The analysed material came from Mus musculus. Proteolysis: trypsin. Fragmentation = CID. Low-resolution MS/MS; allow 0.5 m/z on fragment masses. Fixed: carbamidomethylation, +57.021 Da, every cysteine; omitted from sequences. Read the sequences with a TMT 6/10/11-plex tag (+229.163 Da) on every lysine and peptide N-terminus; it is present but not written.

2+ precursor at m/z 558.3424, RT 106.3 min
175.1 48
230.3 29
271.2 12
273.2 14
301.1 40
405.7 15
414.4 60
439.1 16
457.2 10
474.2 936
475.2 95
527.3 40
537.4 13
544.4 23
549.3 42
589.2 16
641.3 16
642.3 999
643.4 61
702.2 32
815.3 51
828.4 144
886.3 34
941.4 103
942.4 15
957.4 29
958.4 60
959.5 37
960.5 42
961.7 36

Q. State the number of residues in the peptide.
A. Residue count: 7.

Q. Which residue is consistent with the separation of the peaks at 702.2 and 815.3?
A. The distance between the peaks is 113.1, which fits the residue mass of leucine or isoleucine (L/I), 113.1.

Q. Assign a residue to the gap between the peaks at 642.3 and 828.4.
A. Delta = 186.1; match: tryptophan (W) (residue mass 186.1).

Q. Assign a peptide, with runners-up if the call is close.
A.
* ALIDWIR, very strong, 99%

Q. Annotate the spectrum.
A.
- 642.3: b_4
- 474.2: y_3
- 828.4: b_5
- 941.4: b_6
- 475.2: y_3+i
- 643.4: b_4+i
- 815.3: y_6
- 175.1: y_1
- 549.3: prec-H2O^2
- 301.1: b_1
- 527.3: b_3
- 702.2: y_5
- 942.4: b_6+i
- 457.2: y_3-NH3

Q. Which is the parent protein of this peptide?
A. Carboxypeptidase D (Cpd, O89001), residues 239 to 245.

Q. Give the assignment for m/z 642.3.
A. The identity of the m/z 642.3 peak is b_4: the first 4 residues (ALID), charge 1+.

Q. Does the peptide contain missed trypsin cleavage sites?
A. None.